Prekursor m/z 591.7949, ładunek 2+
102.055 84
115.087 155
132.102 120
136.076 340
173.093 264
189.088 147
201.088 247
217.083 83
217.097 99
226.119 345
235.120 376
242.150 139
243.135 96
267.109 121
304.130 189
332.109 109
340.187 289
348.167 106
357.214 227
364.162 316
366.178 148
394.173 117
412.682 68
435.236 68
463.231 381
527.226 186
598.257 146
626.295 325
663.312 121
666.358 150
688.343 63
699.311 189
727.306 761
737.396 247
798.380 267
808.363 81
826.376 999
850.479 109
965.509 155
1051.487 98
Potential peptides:
1) AEYPHEVPQI 99%
Modifications: none
Molecular formula: C54H79N13O17
Calculated monoisotopic mass: 1181.5717 Da
Protein: E3 ubiquitin-protein ligase RNF25 (RNF25, Q96BH1)
Location: 72-81
Neutral mass: 1181.575 Da
Fragment annotation:
E immonium 102.06
y1 132.10
Y immonium 136.08
a2 173.09
b2 201.09
int. PQ 226.12
int. PH 235.12
y2-H2O 242.15
y2-NH3 243.14
int. HE 267.11
y3-NH3 340.19
int. HEV-H2O 348.17
y3 357.21
int. PHE 364.16
int. HEV 366.18
int. PHEV 463.23
int. EYPH 527.23
int. PHEVPQ 688.34
a6 699.31
b6 727.31
a7 798.38
b7-H2O 808.36
b7 826.38
b9 1051.49
Probably mixed in: SEDLASRLQY (2+), giving b2 217.08, b3 332.11, y5 666.36, y6 737.40, y7 850.48, y8 965.51

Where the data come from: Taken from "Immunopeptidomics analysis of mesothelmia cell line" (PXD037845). Species of origin: Homo sapiens. There was no protease digestion in this experiment. Spectra were acquired on Orbitrap Fusion.